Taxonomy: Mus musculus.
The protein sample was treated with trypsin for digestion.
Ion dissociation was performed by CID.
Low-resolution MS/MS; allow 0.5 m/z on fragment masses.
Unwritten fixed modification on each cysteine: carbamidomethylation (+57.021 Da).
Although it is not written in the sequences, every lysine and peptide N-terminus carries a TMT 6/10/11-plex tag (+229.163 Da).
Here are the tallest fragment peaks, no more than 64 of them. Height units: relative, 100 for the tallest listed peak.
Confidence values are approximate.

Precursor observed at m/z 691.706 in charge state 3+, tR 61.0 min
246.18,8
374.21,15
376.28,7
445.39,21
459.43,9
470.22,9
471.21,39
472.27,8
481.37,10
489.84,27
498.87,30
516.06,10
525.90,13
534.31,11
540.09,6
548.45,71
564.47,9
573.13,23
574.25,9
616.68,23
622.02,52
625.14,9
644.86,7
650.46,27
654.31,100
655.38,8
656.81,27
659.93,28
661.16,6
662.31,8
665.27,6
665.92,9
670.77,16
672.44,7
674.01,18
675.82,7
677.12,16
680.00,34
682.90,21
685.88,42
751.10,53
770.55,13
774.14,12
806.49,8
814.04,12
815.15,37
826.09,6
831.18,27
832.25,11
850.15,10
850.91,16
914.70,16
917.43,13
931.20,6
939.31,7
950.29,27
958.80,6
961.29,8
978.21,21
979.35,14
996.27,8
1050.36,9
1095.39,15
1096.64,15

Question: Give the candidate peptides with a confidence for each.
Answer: QIPSGNLGVFGNSGAAQAR (confidence 0.99)

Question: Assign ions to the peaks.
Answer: 246.18 (y2), 374.21 (y3), 471.21 (b2), 472.27 (b2 isotope), 489.84 (y10 2+), 516.06 (y5), 540.09 (a3), 548.45 (b9 2+), 573.13 (y6), 574.25 (y6 isotope), 622.02 (b10 2+), 650.46 (b11 2+), 685.88 (prec-H2O 3+), 751.10 (b13 2+), 774.14 (y8), 815.15 (b15 2+), 826.09 (b6), 831.18 (y9), 832.25 (y9 isotope), 914.70 (b17 2+), 939.31 (b7), 950.29 (b18 2+), 961.29 (y10-NH3), 978.21 (y10), 979.35 (y10 isotope), 996.27 (b8), 1095.39 (b9)